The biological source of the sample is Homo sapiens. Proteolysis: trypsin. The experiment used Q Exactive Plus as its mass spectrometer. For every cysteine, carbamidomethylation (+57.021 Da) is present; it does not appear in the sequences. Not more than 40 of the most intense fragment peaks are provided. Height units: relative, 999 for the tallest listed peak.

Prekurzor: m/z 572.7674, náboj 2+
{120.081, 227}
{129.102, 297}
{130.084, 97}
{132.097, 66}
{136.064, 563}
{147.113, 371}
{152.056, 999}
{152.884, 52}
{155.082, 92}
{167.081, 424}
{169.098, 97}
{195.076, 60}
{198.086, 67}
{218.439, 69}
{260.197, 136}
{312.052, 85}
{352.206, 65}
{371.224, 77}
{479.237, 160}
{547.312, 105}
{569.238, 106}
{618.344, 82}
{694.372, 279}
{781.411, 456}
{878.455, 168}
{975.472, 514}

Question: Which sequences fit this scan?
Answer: VS(ph)PSFSAELK (prob. 99%)

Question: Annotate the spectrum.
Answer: 120.081 (imm(F)), 129.102 (y1-H2O), 130.084 (y1-NH3), 147.113 (y1), 169.098 (b2-H3PO4), 260.197 (y2), 371.224 (y3-H2O), 547.312 (y5), 694.372 (y6), 781.411 (y7), 878.455 (y8)

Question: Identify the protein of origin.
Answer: Origin recognition complex subunit 2 (ORC2, Q13416), residues 279 to 288.